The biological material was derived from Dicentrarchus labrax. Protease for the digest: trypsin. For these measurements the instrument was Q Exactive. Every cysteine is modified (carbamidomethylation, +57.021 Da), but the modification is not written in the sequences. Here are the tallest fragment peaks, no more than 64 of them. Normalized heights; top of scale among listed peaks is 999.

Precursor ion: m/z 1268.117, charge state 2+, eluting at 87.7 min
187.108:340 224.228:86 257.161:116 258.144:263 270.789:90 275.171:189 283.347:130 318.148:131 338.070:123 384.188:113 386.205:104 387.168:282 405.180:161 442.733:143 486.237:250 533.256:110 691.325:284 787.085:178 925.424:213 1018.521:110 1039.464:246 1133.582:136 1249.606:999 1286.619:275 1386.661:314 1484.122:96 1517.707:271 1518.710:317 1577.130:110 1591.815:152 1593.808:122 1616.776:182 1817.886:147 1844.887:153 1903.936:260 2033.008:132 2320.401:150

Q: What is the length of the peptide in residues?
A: Its length is 23 residues.

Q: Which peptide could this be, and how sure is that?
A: SVMSVQSSLVMHPINAYGTEEQK - 0.99

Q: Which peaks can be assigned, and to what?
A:
b2	187.108
y2-H2O	257.161
y2-NH3	258.144
y2	275.171
b3	318.148
y3-H2O	386.205
b4-H2O	387.168
b4	405.180
b5-H2O	486.237
y4	533.256
y6	691.325
y8	925.424
b10	1018.521
y9	1039.464
y11	1249.606
b12	1286.619
y12	1386.661
y13	1517.707
y13+i	1518.710
y14	1616.776
b17	1844.887
y17	1903.936

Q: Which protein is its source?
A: Glutaryl-CoA dehydrogenase, mitochondrial (LOC127355965, A0A8C4NQ09), residues 141 to 163.

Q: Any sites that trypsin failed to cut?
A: Count: 0.

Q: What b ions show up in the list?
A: b2, b3, b4, b10, b12 and b17.

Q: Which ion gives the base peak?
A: Peak at m/z 1249.606, assigned y11: the last 11 residues (PINAYGTEEQK), charge 1+.